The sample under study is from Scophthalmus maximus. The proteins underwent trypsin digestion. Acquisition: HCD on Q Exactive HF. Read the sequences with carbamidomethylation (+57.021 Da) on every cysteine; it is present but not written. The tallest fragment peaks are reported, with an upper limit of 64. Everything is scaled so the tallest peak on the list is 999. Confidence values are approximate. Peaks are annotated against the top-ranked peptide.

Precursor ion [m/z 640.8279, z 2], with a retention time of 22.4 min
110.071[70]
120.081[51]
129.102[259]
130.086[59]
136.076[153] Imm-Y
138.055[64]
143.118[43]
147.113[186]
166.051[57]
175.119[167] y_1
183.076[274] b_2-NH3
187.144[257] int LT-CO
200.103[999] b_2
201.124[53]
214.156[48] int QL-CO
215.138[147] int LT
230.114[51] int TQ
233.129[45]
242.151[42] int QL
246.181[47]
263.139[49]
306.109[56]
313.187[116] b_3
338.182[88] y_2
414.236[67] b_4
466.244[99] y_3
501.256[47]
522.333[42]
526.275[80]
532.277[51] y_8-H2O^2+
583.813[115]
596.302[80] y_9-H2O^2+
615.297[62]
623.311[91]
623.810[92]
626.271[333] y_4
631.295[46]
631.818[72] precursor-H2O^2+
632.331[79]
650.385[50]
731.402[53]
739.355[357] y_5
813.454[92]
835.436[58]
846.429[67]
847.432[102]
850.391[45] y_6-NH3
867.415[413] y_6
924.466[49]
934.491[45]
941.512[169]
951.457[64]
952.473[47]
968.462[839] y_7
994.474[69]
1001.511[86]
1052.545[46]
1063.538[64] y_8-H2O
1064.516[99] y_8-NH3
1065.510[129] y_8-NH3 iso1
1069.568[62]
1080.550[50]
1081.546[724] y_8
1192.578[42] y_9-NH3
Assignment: AQLTQLCQYR
ID confidence: near certain
PTMs: only the fixed ones | Theoretical neutral mass: 1279.6343 Da | Intensity explained: 67% | Residues the ladder does not order: A1-Q2
Likely interfering peptide: NPQQYQYLVK/2 at m/z 640.84, with 147.11 [y_1], 246.18 [y_2], 522.33 [y_4], 650.39 [y_5], 813.45 [y_6], 941.51 [y_7], 1069.57 [y_8]